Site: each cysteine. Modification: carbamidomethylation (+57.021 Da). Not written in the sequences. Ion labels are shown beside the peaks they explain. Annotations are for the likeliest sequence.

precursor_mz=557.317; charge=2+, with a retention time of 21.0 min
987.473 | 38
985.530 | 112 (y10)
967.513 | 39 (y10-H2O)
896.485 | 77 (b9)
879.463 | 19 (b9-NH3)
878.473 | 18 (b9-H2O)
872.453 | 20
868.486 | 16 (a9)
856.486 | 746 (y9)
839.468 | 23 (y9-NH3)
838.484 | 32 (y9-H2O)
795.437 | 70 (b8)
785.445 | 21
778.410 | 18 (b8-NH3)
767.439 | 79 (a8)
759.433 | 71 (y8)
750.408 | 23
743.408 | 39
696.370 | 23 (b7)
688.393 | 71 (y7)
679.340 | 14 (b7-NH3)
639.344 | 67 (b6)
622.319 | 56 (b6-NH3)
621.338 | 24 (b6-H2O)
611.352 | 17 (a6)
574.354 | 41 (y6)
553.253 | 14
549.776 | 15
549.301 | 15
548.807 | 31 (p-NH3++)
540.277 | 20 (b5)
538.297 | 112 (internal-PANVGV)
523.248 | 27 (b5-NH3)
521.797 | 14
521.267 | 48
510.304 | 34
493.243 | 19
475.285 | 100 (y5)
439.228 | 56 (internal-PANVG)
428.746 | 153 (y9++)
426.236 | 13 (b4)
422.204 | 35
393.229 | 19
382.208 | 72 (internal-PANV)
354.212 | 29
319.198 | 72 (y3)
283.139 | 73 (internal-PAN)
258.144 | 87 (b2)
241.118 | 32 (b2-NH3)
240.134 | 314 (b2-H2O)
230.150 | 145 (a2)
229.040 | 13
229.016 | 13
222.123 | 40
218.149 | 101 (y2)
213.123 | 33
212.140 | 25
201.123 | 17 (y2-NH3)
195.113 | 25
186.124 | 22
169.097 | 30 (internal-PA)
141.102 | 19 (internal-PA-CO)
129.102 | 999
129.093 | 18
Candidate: KEPANVGVTKA
P(correct): 99%
PTMs: none | Formula: C48H84N14O16 | Intensity explained: 66% | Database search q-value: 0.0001 | Protein: Tubulin polymerization-promoting protein family member 3 (TPPP3, Q9BW30) | Residues whose order the peaks leave open: K10-A11

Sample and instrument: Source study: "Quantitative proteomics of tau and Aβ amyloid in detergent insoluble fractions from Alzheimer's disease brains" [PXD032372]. This sample is of Homo sapiens origin. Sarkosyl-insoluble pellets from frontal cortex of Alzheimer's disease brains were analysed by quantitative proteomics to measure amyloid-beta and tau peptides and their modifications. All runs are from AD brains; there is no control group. Conditions of this sample: material: frontal cortex; clinical group: Alzheimer's disease. The protease here was Lys-N. Fragment spectra were generated by HCD and measured on Orbitrap Eclipse.